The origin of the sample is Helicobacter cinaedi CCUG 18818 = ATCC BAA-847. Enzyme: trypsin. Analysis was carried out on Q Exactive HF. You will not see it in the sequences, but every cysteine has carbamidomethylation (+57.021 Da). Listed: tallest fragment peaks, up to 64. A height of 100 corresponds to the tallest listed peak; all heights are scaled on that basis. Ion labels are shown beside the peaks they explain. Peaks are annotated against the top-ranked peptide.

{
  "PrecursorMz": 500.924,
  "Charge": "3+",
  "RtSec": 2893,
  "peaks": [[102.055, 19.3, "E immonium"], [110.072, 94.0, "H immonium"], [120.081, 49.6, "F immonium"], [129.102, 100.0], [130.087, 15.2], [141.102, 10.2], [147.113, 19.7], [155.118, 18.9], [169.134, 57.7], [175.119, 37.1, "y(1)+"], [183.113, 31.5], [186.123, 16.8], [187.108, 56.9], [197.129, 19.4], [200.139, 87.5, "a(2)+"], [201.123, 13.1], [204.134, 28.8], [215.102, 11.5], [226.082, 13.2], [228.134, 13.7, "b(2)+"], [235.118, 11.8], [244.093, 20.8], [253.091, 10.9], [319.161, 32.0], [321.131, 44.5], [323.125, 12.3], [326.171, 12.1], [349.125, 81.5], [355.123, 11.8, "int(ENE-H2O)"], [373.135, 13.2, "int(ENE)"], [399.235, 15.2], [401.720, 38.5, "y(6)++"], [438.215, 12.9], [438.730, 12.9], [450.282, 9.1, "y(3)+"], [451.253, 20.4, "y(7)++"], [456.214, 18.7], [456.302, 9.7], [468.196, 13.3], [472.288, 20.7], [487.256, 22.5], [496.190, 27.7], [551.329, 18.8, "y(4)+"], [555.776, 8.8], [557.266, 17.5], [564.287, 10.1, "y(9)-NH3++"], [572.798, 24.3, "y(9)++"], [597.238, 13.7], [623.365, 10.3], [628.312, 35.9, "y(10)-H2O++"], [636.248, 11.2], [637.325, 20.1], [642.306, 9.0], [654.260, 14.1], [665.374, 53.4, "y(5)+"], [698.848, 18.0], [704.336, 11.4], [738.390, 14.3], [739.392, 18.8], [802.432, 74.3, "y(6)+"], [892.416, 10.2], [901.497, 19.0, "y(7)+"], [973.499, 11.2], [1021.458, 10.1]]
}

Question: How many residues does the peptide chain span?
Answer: Residue count: 12.

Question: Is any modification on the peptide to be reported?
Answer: None to report.

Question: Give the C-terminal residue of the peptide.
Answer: Arginine, R.

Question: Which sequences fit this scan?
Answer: {"NLENEVHNTFKR": "secure"}